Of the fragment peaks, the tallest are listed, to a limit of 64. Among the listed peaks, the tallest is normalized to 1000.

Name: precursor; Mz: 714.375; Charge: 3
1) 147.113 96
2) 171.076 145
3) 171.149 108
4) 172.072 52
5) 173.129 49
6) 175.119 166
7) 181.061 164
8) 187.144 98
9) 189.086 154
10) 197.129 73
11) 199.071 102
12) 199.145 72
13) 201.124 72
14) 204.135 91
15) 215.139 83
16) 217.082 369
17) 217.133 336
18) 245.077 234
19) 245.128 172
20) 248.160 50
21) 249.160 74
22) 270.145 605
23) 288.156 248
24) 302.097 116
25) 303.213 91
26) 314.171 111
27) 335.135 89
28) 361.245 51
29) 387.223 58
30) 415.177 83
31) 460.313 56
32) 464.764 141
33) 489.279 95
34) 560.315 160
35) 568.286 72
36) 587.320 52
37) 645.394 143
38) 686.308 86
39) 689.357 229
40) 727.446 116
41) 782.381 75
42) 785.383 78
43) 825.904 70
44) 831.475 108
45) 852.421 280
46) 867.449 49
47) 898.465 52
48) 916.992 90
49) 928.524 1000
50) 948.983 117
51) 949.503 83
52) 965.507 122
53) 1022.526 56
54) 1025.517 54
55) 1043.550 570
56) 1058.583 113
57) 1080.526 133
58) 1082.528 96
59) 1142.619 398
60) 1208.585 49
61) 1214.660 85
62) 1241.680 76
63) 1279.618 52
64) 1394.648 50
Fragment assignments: no ion series assigned
Sequences that fit: no confident match
Observed mass: 2140.103 Da

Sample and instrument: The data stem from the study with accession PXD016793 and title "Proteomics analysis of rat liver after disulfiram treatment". Species of origin: Rattus norvegicus. The sample: strain: Sprague-Dawley; material: liver; treatment: none (standard diet alone); dose: 0 mg/kg body weight; medium: standard diet; time: 12 weeks. The proteins underwent trypsin digestion. Acquisition details: instrument Q Exactive, fragmentation HCD.